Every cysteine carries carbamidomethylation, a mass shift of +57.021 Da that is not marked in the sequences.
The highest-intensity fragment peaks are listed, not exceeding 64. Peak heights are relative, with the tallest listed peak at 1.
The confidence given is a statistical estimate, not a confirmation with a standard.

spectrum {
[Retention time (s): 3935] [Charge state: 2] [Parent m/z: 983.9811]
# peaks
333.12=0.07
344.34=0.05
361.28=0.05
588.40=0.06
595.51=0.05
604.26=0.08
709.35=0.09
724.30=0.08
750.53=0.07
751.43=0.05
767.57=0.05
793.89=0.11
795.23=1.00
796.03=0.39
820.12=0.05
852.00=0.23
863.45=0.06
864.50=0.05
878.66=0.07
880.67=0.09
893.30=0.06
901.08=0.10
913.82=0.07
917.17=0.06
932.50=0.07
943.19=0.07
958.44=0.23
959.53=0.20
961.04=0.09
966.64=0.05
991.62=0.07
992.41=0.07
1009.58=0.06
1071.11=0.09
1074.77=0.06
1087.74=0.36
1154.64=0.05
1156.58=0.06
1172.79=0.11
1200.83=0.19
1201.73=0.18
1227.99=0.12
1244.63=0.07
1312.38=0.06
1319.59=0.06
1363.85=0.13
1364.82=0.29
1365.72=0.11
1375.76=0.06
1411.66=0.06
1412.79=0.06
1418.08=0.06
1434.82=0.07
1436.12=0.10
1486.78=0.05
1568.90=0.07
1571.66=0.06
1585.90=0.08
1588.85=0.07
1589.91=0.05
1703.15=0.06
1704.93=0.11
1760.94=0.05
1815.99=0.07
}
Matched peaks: y5+ at 595.51 | y6+ +E at 724.30 | y8+ +YA at 958.44 | y9+ +E at 1087.74 | y10+ +L at 1200.83 | y11+ +Y at 1363.85 | y12+ +A at 1434.82 | y14+ +PG at 1588.85 | y14++ at 795.23 | y15+ +N at 1703.15 | y15++ at 852.00 | b6+ at 604.26 | b7+ +Y at 767.57 | b8+ +L at 880.67 | b9+ +E at 1009.58 | b10+ +Y at 1172.79 | b13+ +AEN at 1486.78 | b14+ +V at 1585.90 | b3-H2O+ at 361.28 | b7-NH3+ at 750.53 | b8-NH3+ at 863.45 | b9-H2O+ at 991.62 | b10-H2O+ at 1154.64 | b14-NH3+ at 1568.90 | y10+ isotope at 1201.73 | y14+ isotope at 1589.91
Interpretation: YTNPGAYLEYAENVILH (99%)
Molecular formula: C91H131N21O28; Mass error: +0.2 ppm; Share of listed intensity explained: 52%; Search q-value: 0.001; Protein match: Carboxylic ester hydrolase (ACA1_183640, L8H9L6); Location: 222-238; Measured neutral mass: 1965.948 Da; Specificity: one end was not made by the enzyme; Order not fixed by the main ion series: Y1-T2, P4-G5, I15-H17

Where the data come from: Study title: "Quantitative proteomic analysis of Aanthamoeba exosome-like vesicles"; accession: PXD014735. Sample: Acanthamoeba castellanii. Sample details: strain: ATCC 30010; material: extracellular vesicles from culture supernatant; medium: PYG medium (proteose peptone yeast extract glucose); extract: exosome-like vesicle protein, trypsin digest, desalted. Protein cleavage by trypsin. Spectra were recorded on LTQ Orbitrap using CID fragmentation. Fragments were measured at unit resolution, so match them within 0.5 m/z.